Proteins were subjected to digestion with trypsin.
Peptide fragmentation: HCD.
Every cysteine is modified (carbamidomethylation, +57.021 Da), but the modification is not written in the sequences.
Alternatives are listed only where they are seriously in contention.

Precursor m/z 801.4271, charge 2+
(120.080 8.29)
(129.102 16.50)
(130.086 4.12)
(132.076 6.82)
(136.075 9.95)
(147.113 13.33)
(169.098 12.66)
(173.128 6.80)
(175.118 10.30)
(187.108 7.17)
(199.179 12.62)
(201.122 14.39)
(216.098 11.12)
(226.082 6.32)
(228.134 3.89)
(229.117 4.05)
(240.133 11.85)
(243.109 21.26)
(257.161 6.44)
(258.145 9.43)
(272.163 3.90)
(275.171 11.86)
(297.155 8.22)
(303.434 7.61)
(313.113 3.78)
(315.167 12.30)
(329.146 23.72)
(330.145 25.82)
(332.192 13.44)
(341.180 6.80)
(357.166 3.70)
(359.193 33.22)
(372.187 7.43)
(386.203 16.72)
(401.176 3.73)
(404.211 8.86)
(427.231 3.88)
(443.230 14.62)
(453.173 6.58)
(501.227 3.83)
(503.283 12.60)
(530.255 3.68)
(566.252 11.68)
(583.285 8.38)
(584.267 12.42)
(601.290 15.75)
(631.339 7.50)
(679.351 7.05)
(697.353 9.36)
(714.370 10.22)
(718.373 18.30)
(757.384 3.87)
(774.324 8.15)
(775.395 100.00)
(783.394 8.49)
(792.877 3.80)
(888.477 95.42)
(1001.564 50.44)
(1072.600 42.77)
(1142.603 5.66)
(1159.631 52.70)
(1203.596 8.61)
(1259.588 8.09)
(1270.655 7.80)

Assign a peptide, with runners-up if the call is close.
LSNQSAIIGSQVEQK (high, 99%)

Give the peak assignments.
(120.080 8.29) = unassigned
(129.102 16.50) = y1-H2O
(130.086 4.12) = y1-NH3
(132.076 6.82) = unassigned
(136.075 9.95) = unassigned
(147.113 13.33) = y1
(169.098 12.66) = unassigned
(173.128 6.80) = a2
(175.118 10.30) = unassigned
(187.108 7.17) = unassigned
(199.179 12.62) = unassigned
(201.122 14.39) = b2
(216.098 11.12) = int(QS)
(226.082 6.32) = unassigned
(228.134 3.89) = int(QV)
(229.117 4.05) = int(VE)
(240.133 11.85) = unassigned
(243.109 21.26) = int(NQ)
(257.161 6.44) = y2-H2O
(258.145 9.43) = y2-NH3
(272.163 3.90) = unassigned
(275.171 11.86) = y2
(297.155 8.22) = b3-H2O
(303.434 7.61) = unassigned
(313.113 3.78) = unassigned
(315.167 12.30) = b3
(329.146 23.72) = unassigned
(330.145 25.82) = unassigned
(332.192 13.44) = unassigned
(341.180 6.80) = unassigned
(357.166 3.70) = unassigned
(359.193 33.22) = unassigned
(372.187 7.43) = int(GSQV)
(386.203 16.72) = y3-H2O
(401.176 3.73) = int(NQSA)
(404.211 8.86) = y3
(427.231 3.88) = unassigned
(443.230 14.62) = b4
(453.173 6.58) = unassigned
(501.227 3.83) = unassigned
(503.283 12.60) = y4
(530.255 3.68) = b5
(566.252 11.68) = unassigned
(583.285 8.38) = b6-H2O
(584.267 12.42) = b6-NH3
(601.290 15.75) = b6
(631.339 7.50) = y5
(679.351 7.05) = unassigned
(697.353 9.36) = b7-NH3
(714.370 10.22) = b7
(718.373 18.30) = y6
(757.384 3.87) = y7-H2O
(774.324 8.15) = unassigned
(775.395 100.00) = y7
(783.394 8.49) = unassigned
(792.877 3.80) = unassigned
(888.477 95.42) = y8
(1001.564 50.44) = y9
(1072.600 42.77) = y10
(1142.603 5.66) = y11-NH3
(1159.631 52.70) = y11
(1203.596 8.61) = unassigned
(1259.588 8.09) = unassigned
(1270.655 7.80) = y12-NH3

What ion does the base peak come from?
At m/z 775.395: y7, corresponding to the last 7 residues (GSQVEQK), charge 1+.

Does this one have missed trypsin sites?
None were missed.

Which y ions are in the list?
y1, y2, y3, y4, y5, y6, y7, y8, y9, y10 and y11.